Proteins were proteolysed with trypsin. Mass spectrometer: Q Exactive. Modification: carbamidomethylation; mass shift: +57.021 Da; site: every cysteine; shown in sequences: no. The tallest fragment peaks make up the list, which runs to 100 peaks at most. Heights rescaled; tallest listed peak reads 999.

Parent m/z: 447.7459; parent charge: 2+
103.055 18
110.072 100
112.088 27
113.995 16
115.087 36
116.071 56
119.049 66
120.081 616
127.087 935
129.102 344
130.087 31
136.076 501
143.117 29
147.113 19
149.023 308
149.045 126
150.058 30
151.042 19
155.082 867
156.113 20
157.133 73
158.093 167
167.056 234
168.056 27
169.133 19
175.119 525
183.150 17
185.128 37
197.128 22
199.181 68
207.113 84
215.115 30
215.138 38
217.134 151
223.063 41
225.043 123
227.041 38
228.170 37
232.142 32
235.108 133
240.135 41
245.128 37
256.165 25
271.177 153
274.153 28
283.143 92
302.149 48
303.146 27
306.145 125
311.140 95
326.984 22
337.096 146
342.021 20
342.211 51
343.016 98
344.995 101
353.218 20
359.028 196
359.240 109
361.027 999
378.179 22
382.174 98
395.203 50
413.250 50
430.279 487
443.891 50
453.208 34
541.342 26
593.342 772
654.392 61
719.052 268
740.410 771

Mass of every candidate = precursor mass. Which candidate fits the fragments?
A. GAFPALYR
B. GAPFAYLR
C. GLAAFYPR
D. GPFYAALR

It's D: GPFYAALR. b and y ion matches: 1 for A, 1 for B, 1 for C and 7 for D.

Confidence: confident, 99%
Peak labels: y1 175.119, y3 359.240, y4 430.279, y5 593.342, y6 740.410, b2 155.082, b3 302.149, y1-NH3 158.093, y2-NH3 271.177, y3-NH3 342.211, y4-NH3 413.250, a2 127.087, a3 274.153, int AL-CO 157.133, int AL 185.128, int YA-CO 207.113, int PF-CO 217.134, int YA 235.108, int PF 245.128, int AAL 256.165, int FY-CO 283.143, int YAA 306.145, int FY 311.140, int FYA 382.174, R-NH3 immonium 112.088, F immonium 120.081, Y immonium 136.076